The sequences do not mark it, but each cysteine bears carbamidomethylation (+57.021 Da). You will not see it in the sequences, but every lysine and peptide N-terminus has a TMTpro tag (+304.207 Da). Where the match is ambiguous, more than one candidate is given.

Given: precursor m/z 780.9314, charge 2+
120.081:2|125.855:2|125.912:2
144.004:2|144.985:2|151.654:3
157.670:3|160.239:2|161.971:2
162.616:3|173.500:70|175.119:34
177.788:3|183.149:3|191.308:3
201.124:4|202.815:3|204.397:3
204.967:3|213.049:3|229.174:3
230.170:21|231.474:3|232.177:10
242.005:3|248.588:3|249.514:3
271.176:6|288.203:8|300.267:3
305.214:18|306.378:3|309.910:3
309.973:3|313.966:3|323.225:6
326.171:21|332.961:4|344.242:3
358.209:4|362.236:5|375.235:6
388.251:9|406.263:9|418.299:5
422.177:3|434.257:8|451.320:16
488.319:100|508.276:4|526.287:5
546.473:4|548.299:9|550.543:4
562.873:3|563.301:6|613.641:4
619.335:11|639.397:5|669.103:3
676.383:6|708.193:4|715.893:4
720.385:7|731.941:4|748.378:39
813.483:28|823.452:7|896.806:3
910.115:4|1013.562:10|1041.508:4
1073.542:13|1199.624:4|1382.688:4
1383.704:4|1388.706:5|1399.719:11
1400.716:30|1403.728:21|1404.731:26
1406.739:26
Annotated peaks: 175.119 -> y1+ +R; 288.203 -> y2+ +L; 375.235 -> y3+ +S; 488.319 -> y4+ +L; 813.483 -> y7+ +PLD; 1013.562 -> y9+ +AE; 1199.624 -> y11+ +GE; 362.236 -> b1+ +G; 548.299 -> b3+ +GE; 619.335 -> b4+ +A; 748.378 -> b5+ +E; 1073.542 -> b8+ +PLD; 271.176 -> y2-NH3+; 358.209 -> y3-NH3+; 720.385 -> a5+; 326.171 -> int. PLD; 526.287 -> int. PLDLS; 305.214 -> cleaved tag
Putative peptide: GGEAEPLDLSLR
Certainty: 99%
Modified residues: only the fixed ones
Chemical formula: C61[13C]7H114N16[15N]2O23
Calculated mass: 1559.8480 Da
Matched intensity: 43%
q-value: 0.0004
Source protein: Zinc finger protein 219 (Zfp219, A6KEF7)
Order taken from the database: G2-E3, P6-D8

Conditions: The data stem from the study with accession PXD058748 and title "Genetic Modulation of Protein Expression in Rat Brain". The sample comes from Rattus norvegicus. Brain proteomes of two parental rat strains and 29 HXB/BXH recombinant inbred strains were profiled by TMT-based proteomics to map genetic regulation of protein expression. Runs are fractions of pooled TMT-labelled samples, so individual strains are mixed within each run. Recorded for this sample: material: whole brain. Digestion: trypsin. How were the spectra acquired? On Orbitrap Fusion, using HCD.